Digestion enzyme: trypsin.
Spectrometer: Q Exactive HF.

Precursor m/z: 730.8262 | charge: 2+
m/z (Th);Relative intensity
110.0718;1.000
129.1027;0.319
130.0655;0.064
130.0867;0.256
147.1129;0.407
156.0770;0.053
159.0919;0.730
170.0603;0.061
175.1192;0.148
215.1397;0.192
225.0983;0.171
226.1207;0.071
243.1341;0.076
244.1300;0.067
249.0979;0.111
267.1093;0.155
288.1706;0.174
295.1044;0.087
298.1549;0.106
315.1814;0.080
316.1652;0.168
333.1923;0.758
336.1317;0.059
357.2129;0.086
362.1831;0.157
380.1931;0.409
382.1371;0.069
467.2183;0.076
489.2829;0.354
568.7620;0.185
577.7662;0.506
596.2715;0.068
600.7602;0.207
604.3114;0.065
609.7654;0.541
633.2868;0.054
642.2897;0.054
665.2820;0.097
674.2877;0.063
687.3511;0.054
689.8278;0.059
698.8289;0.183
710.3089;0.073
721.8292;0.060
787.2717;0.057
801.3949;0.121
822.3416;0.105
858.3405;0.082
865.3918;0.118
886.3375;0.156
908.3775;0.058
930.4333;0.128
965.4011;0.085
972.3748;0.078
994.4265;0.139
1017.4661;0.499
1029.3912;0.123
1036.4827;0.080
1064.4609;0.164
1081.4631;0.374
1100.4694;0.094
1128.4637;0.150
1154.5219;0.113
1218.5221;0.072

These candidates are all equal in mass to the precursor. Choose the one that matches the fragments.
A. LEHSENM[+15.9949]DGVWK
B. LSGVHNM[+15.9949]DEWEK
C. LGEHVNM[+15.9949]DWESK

Final answer: A, LEHSENM[+15.9949]DGVWK.

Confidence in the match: 99%
Assigned peaks:
ion	m/z
y_1	147.1129
y_2	333.1923
y_4	489.2829
y_5	604.3114
y_7	865.3918
y_8	994.4265
y_9	1081.4631
y_10	1218.5221
y_10^2+	609.7654
y_11^2+	674.2877
b_2	243.1341
b_3	380.1931
b_5	596.2715
b_6	710.3089
b_8	972.3748
b_9	1029.3912
b_10	1128.4637
y_1-H2O	129.1027
y_1-NH3	130.0867
y_2-H2O	315.1814
y_2-NH3	316.1652
y_6-CH4SO	687.3511
y_7-CH4SO	801.3949
y_8-CH4SO	930.4333
y_9-CH4SO	1017.4661
y_10-CH4SO	1154.5219
y_10-CH4SO^2+	577.7662
y_10-H2O^2+	600.7602
y_11-CH4SO^2+	642.2897
y_11-H2O^2+	665.2820
b_3-H2O	362.1831
b_8-CH4SO	908.3775
b_9-CH4SO	965.4011
b_10-CH4SO	1064.4609
a_2	215.1397
a_10	1100.4694
precursor-CH4SO^2+	698.8289
precursor-H2O^2+	721.8292
internal HS	225.0983
internal EH-H2O	249.0979
internal EH	267.1093
Imm-H	110.0718
Imm-W	159.0919